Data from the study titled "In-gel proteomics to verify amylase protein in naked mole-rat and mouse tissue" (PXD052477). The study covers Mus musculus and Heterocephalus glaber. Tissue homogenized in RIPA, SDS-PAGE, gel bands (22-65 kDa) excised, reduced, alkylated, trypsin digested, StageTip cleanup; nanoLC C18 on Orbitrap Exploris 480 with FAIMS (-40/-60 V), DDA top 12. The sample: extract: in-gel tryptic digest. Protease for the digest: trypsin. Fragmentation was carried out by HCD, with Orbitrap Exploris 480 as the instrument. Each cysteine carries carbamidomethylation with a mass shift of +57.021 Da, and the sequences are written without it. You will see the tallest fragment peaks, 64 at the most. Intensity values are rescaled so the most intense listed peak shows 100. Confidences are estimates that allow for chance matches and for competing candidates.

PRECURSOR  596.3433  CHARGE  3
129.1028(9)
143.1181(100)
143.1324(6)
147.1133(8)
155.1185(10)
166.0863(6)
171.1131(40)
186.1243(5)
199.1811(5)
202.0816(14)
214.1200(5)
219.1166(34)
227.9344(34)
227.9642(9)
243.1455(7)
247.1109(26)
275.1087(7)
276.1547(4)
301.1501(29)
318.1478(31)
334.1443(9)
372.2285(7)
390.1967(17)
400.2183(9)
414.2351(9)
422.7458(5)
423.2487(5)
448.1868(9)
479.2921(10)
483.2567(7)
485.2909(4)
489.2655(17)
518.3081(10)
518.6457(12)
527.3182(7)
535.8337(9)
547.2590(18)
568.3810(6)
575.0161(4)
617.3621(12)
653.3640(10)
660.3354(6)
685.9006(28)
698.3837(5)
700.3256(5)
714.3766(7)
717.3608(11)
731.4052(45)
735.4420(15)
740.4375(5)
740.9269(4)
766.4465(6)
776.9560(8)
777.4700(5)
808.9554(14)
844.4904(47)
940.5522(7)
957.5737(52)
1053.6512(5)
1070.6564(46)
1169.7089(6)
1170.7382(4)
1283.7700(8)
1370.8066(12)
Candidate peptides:
* AVM(+15.99)VSNVLLINKVNEK 99%
Modified residues: oxidation on M3; Theoretical neutral mass: 1786.0023 Da; Explained intensity: 80%; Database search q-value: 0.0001
Identified fragments: 129.1028 (y1-H2O), 143.1181 (a2), 147.1133 (y1), 171.1131 (b2), 186.1243 (internal-NV-CO), 202.0816 (internal-SN), 214.1200 (internal-NV), 219.1166 (internal-VM(+15.99)-CO), 243.1455 (internal-NK), 247.1109 (internal-VM(+15.99)), 276.1547 (y2), 301.1501 (internal-VSN), 318.1478 (b3), 334.1443 (internal-M(+15.99)VS), 390.1967 (y3), 400.2183 (internal-VSNV), 414.2351 (y7-NH3++), 422.7458 (y7++), 423.2487 (y7++ isotope), 448.1868 (internal-M(+15.99)VSN), 479.2921 (y8++), 489.2655 (y4), 527.3182 (y9-NH3++), 535.8337 (y9++), 617.3621 (y5), 653.3640 (b7-CH4SO), 685.9006 (y12++), 700.3256 (b7-NH3), 714.3766 (y6-NH3), 717.3608 (b7), 731.4052 (y6), 735.4420 (y13++), 766.4465 (b8-CH4SO), 776.9560 (y14-CH4SO++), 808.9554 (y14++), 844.4904 (y7), 940.5522 (y8-NH3), 957.5737 (y8), 1070.6564 (y9), 1283.7700 (y11), 1370.8066 (y12)